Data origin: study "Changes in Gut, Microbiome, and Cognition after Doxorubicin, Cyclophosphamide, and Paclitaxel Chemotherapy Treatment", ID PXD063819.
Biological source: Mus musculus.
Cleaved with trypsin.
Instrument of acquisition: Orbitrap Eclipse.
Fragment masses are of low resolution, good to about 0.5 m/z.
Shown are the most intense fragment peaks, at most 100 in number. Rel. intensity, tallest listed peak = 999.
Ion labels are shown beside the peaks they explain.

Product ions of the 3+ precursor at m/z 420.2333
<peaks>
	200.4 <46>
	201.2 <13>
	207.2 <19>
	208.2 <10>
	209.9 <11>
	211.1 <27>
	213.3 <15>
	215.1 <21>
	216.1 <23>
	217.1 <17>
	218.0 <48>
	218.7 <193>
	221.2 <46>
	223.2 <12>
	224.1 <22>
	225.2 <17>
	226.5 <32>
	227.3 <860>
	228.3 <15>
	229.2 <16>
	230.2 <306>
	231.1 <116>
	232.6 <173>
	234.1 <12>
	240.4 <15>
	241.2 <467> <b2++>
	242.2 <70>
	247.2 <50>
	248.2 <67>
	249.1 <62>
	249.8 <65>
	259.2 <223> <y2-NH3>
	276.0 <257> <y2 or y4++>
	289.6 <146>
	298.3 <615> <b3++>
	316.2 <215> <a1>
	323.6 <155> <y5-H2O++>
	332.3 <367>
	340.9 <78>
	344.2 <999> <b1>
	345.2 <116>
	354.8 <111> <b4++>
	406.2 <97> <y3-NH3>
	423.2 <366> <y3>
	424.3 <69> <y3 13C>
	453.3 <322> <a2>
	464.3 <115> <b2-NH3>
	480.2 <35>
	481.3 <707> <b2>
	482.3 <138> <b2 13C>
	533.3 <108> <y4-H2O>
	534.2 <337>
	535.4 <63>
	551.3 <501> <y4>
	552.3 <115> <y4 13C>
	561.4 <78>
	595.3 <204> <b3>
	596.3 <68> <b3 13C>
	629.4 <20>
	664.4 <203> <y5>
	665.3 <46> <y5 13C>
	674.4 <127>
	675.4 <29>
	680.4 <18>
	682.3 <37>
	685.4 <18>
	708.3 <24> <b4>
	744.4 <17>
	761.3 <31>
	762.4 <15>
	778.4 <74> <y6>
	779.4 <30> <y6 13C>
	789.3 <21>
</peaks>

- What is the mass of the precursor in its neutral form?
  1257.678 Da, calculated as (m/z − 1.00728) × 3.

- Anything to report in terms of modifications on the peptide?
  Yes. To be listed: a TMT 6/10/11-plex tag on the N-terminus.

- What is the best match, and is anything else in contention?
  (+229.16)-NHNIQFTR
Estimated confidence: confident
Other possibilities: none

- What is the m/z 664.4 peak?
  m/z 664.4 is due to y5, that is, the last 5 residues (IQFTR), charge 1+.